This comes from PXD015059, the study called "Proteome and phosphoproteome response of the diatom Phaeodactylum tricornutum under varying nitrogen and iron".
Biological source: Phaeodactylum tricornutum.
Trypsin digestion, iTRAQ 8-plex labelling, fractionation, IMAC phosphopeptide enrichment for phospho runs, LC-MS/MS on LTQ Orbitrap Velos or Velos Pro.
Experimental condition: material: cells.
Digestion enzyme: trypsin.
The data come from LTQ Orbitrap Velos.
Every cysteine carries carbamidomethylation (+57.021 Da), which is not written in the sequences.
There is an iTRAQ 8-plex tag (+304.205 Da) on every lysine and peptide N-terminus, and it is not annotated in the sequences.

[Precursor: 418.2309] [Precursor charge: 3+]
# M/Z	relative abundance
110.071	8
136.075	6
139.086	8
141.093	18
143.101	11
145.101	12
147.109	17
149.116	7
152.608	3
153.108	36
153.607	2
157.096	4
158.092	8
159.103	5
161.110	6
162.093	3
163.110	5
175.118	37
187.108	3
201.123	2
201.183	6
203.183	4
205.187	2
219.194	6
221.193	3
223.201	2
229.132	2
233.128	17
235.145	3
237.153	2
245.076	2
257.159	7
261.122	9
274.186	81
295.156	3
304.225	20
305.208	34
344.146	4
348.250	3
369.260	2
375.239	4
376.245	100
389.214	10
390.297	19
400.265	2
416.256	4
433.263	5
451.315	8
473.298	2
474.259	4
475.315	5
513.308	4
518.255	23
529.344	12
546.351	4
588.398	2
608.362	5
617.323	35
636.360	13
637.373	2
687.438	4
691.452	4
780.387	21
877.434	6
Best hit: APYVEDVR [99%]
Mods: only the fixed ones; Elemental formula: C49[13C]7H89N14[15N]O17; Calculated monoisotopic mass: 1251.6766 Da; Protein match: Agmatinase (PTTT1_LOCUS35027, A0A8J9X984); Residues: 52-59; Protein's organism: Phaeodactylum tricornutum; Observed mass: 1251.671 Da
Fragment ions: [(175.118, "y1"), (274.186, "y2"), (389.214, "y3"), (518.255, "y4"), (617.323, "y5"), (780.387, "y6"), (877.434, "y7"), (376.245, "b1"), (473.298, "b2"), (636.360, "b3"), (158.092, "y1-17"), (257.159, "y2-17"), (348.250, "a1"), (608.362, "a3"), (233.128, "internal PY-28"), (245.076, "internal ED"), (261.122, "internal PY"), (344.146, "internal VED"), (136.075, "immonium Y")]